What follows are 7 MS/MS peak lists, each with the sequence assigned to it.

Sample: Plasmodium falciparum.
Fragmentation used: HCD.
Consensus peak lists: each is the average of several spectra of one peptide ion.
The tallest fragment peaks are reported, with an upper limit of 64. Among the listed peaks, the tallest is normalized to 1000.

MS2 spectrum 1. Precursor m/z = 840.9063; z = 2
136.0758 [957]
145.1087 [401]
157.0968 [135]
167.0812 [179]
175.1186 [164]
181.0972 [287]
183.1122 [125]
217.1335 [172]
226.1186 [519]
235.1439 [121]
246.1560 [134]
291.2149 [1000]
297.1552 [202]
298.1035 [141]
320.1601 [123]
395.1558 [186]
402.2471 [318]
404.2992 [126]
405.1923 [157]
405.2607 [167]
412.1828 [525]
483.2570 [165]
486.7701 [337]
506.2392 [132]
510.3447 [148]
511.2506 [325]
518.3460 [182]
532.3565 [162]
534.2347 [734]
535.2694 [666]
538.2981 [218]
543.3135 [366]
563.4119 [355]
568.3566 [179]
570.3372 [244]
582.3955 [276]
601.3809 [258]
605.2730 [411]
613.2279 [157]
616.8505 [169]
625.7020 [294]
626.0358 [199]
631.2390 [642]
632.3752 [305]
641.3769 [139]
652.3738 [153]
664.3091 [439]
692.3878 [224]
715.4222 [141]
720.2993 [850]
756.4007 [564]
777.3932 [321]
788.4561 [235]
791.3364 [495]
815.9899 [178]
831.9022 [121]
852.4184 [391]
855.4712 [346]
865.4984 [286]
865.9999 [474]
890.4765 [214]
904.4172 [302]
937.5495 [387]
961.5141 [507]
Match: [+144.1021]-MEEADALIESLC[+57.0215]R
Conf.: almost certain
Modified residues: an iTRAQ 4-plex tag on the N-terminus and carbamidomethylation on C12
Explained peaks: 175.1186 = y_1 | 535.2694 = y_4 | 664.3091 = y_5 | 777.3932 = y_6 | 890.4765 = y_7 | 961.5141 = y_8 | 405.1923 = b_2 | 534.2347 = b_3 | 605.2730 = b_4 | 720.2993 = b_5 | 791.3364 = b_6 | 904.4172 = b_7 | 506.2392 = a_3 | 831.9022 = p-H2O++ | 145.1087 = cleaved tag

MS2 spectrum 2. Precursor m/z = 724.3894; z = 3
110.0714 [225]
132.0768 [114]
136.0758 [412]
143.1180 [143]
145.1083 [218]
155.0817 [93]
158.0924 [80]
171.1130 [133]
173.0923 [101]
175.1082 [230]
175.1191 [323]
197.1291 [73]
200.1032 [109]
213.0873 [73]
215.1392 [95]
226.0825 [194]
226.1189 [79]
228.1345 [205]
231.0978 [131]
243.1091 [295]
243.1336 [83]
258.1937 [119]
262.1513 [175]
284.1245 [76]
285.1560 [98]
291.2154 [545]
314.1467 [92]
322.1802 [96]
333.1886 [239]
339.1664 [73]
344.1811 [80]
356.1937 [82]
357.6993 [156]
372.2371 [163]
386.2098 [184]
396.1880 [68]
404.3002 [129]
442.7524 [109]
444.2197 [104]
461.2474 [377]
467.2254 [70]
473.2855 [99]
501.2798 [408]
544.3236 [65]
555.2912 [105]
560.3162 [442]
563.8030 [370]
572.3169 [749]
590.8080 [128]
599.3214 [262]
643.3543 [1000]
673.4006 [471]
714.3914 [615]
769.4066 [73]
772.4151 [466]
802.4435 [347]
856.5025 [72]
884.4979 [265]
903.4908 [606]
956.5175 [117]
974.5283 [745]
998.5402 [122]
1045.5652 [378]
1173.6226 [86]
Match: [+144.1021]-LNEAAAGLNQAATELVQASR
Conf.: almost certain
Modified residues: an iTRAQ 4-plex tag on the N-terminus
Explained peaks: 175.1191 = y_1 | 262.1513 = y_2 | 333.1886 = y_3 | 461.2474 = y_4 | 560.3162 = y_5 | 673.4006 = y_6 | 802.4435 = y_7 | 903.4908 = y_8 | 974.5283 = y_9 | 1045.5652 = y_10 | 1173.6226 = y_11 | 258.1937 = b_1 | 372.2371 = b_2 | 501.2798 = b_3 | 572.3169 = b_4 | 643.3543 = b_5 | 714.3914 = b_6 | 884.4979 = b_8 | 998.5402 = b_9 | 158.0924 = y_1-NH3 | 444.2197 = y_4-NH3 | 956.5175 = y_9-H2O | 555.2912 = b_4-NH3 | 473.2855 = a_3 | 544.3236 = a_4 | 856.5025 = a_8 | 143.1180 = GL-CO internal | 155.0817 = AT-H2O internal | 171.1130 = GL internal | 173.0923 = AT internal | 200.1032 = QA internal | 213.0873 = TE-H2O internal | 215.1392 = EL-CO internal | 228.1345 = LN internal | 231.0978 = TE internal | 243.1091 = NQ internal | 243.1336 = EL internal | 285.1560 = GLN internal | 314.1467 = NQA internal | 344.1811 = TEL internal | 356.1937 = LNQ internal | 386.2098 = VQAS internal | 145.1083 = cleaved tag

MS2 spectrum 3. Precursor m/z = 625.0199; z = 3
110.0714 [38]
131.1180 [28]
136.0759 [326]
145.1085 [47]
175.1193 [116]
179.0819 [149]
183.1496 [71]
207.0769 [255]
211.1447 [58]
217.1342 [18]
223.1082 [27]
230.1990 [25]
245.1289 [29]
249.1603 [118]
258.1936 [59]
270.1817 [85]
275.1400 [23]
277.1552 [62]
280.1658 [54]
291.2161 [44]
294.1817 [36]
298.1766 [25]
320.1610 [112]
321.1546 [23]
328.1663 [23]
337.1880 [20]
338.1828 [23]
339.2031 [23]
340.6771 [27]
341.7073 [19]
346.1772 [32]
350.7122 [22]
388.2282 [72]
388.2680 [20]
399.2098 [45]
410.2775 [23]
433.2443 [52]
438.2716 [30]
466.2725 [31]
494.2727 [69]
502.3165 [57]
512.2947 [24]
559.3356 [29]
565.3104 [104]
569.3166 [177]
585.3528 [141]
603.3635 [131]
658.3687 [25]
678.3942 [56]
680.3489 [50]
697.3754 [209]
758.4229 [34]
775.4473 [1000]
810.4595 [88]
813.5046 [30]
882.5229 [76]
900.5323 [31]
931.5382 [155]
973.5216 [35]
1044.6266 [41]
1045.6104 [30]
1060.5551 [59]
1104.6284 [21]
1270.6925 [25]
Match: [+144.1021]-LPFTPLSYIQGLSHR
Conf.: almost certain
Modified residues: an iTRAQ 4-plex tag on the N-terminus
Explained peaks: 175.1193 = y_1 | 399.2098 = y_3 | 512.2947 = y_4 | 569.3166 = y_5 | 697.3754 = y_6 | 810.4595 = y_7 | 973.5216 = y_8 | 1060.5551 = y_9 | 1270.6925 = y_11 | 258.1936 = b_1 | 502.3165 = b_3 | 603.3635 = b_4 | 813.5046 = b_6 | 900.5323 = b_7 | 680.3489 = y_6-NH3 | 340.6771 = y_6-NH3++ | 585.3528 = b_4-H2O | 882.5229 = b_7-H2O | 230.1990 = a_1 | 280.1658 = PLS-H2O internal | 298.1766 = PLS internal | 328.1663 = PFT-H2O internal | 338.1828 = LSH internal | 346.1772 = PFT internal | 110.0714 = Imm-H | 136.0759 = Imm-Y | 145.1085 = cleaved tag

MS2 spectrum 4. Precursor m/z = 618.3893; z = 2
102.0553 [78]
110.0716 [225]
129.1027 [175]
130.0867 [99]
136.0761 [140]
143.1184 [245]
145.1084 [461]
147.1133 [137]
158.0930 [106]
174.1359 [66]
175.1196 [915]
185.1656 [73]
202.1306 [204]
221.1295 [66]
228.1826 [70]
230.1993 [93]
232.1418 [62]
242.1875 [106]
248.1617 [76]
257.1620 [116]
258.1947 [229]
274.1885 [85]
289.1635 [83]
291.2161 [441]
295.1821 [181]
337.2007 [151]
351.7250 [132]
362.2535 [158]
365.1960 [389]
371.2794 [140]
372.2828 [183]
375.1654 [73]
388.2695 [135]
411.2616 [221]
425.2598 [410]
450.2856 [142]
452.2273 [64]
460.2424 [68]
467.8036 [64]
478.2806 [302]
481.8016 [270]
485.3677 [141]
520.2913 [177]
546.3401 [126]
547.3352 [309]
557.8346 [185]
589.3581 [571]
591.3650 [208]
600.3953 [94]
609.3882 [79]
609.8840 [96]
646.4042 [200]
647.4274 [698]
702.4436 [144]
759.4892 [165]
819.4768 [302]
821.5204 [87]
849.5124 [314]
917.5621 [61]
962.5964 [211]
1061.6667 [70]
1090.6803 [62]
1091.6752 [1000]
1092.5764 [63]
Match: [+144.1021]-K[+144.1021]GDIFLVR
Conf.: almost certain
Modified residues: an iTRAQ 4-plex tag on the N-terminus and an iTRAQ 4-plex tag on K1
Explained peaks: 175.1196 = y_1 | 274.1885 = y_2 | 647.4274 = y_5 | 819.4768 = y_7 | 589.3581 = b_3 | 702.4436 = b_4 | 351.7250 = b_4++ | 849.5124 = b_5 | 425.2598 = b_5++ | 962.5964 = b_6 | 481.8016 = b_6++ | 1061.6667 = b_7 | 158.0930 = y_1-NH3 | 257.1620 = y_2-NH3 | 821.5204 = a_5 | 609.3882 = p-H2O++ | 609.8840 = p-NH3++ | 145.1084 = cleaved tag

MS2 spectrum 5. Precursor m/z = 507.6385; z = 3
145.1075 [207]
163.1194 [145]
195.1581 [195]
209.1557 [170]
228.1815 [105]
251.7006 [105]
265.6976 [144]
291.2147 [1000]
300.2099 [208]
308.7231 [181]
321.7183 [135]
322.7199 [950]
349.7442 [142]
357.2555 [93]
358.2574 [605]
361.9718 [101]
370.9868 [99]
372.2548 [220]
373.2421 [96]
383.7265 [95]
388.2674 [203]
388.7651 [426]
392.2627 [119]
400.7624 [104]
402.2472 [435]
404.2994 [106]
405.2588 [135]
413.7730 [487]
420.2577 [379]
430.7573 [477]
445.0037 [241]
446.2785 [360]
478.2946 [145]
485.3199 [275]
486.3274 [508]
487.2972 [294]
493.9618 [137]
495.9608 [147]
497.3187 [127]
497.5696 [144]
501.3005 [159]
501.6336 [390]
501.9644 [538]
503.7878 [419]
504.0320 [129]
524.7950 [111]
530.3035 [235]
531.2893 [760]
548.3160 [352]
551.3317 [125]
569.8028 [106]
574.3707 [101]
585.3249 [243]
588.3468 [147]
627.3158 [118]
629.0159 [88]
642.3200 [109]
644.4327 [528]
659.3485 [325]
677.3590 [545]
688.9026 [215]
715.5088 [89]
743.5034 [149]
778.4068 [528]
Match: [+144.1021]-K[+144.1021]LNVTEQEK[+144.1021]
Conf.: almost certain
Modified residues: an iTRAQ 4-plex tag on the N-terminus, an iTRAQ 4-plex tag on K1 and an iTRAQ 4-plex tag on K9
Explained peaks: 291.2147 = y_1 | 420.2577 = y_2 | 548.3160 = y_3 | 677.3590 = y_4 | 778.4068 = y_5 | 209.1557 = b_1++ | 265.6976 = b_2++ | 644.4327 = b_3 | 322.7199 = b_3++ | 743.5034 = b_4 | 372.2548 = b_4++ | 487.2972 = b_6++ | 551.3317 = b_7++ | 402.2472 = y_2-H2O | 530.3035 = y_3-H2O | 531.2893 = y_3-NH3 | 659.3485 = y_4-H2O | 413.7730 = b_5-H2O++ | 478.2946 = b_6-H2O++ | 715.5088 = a_4 | 501.6336 = p-H2O+++ | 501.9644 = p-NH3+++ | 145.1075 = cleaved tag

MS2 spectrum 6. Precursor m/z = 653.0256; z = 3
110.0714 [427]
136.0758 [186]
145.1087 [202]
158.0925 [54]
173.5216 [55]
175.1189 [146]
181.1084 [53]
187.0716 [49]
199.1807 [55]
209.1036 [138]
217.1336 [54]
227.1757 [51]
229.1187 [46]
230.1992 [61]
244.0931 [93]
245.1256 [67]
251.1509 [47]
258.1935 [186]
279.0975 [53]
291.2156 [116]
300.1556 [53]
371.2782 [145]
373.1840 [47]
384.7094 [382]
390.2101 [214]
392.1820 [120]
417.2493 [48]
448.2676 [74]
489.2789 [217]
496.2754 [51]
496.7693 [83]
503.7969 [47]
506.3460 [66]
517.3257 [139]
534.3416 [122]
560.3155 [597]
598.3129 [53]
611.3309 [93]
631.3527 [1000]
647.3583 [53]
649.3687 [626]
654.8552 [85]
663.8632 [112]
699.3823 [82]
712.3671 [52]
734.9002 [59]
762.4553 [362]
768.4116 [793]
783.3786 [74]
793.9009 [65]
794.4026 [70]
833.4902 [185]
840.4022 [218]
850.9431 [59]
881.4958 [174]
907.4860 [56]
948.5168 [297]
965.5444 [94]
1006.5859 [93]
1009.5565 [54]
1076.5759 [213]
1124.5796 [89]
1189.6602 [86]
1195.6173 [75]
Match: [+144.1021]-LLYDLADQLHAAVGASR
Conf.: almost certain
Modified residues: an iTRAQ 4-plex tag on the N-terminus
Explained peaks: 175.1189 = y_1 | 390.2101 = y_4 | 489.2789 = y_5 | 560.3155 = y_6 | 631.3527 = y_7 | 768.4116 = y_8 | 384.7094 = y_8++ | 881.4958 = y_9 | 1009.5565 = y_10 | 1124.5796 = y_11 | 1195.6173 = y_12 | 598.3129 = y_12++ | 654.8552 = y_13++ | 712.3671 = y_14++ | 793.9009 = y_15++ | 258.1935 = b_1 | 371.2782 = b_2 | 534.3416 = b_3 | 649.3687 = b_4 | 762.4553 = b_5 | 833.4902 = b_6 | 948.5168 = b_7 | 1076.5759 = b_8 | 1189.6602 = b_9 | 663.8632 = b_10++ | 699.3823 = b_11++ | 734.9002 = b_12++ | 158.0925 = y_1-NH3 | 245.1256 = y_2-NH3 | 373.1840 = y_4-NH3 | 496.2754 = y_10-H2O++ | 496.7693 = y_10-NH3++ | 230.1992 = a_1 | 506.3460 = a_3 | 181.1084 = HA-CO internal | 187.0716 = AD internal | 209.1036 = HA internal | 229.1187 = DL internal | 244.0931 = DQ internal | 251.1509 = LH internal | 279.0975 = YD internal | 300.1556 = DLA internal | 392.1820 = LYD internal | 110.0714 = Imm-H | 136.0758 = Imm-Y | 145.1087 = cleaved tag | 794.4026 = y_15++ isotope

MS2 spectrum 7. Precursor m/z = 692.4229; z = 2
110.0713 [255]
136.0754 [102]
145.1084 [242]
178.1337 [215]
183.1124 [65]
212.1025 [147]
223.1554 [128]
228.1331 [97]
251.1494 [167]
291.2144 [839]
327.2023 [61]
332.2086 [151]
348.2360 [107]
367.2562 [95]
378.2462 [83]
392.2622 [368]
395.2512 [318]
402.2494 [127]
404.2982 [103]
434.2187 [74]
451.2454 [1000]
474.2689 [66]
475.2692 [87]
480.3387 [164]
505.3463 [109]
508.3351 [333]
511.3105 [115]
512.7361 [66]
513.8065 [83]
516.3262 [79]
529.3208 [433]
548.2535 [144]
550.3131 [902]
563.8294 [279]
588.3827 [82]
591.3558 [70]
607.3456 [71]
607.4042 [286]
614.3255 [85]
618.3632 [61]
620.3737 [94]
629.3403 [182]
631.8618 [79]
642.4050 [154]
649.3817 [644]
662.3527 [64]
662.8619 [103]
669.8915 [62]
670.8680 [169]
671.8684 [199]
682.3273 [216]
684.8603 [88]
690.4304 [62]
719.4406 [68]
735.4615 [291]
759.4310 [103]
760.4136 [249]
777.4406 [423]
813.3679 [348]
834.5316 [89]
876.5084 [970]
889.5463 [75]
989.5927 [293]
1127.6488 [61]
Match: [+144.1021]-LHIVQVVC[+57.0215]K[+144.1021]
Conf.: almost certain
Modified residues: an iTRAQ 4-plex tag on the N-terminus, carbamidomethylation on C8 and an iTRAQ 4-plex tag on K9
Explained peaks: 291.2144 = y_1 | 451.2454 = y_2 | 550.3131 = y_3 | 649.3817 = y_4 | 777.4406 = y_5 | 876.5084 = y_6 | 989.5927 = y_7 | 563.8294 = y_8++ | 395.2512 = b_2 | 508.3351 = b_3 | 607.4042 = b_4 | 735.4615 = b_5 | 834.5316 = b_6 | 434.2187 = y_2-NH3 | 760.4136 = y_5-NH3 | 367.2562 = a_2 | 480.3387 = a_3 | 223.1554 = HI-CO internal | 228.1331 = VQ internal | 251.1494 = HI internal | 327.2023 = VQV internal | 110.0713 = Imm-H | 145.1084 = cleaved tag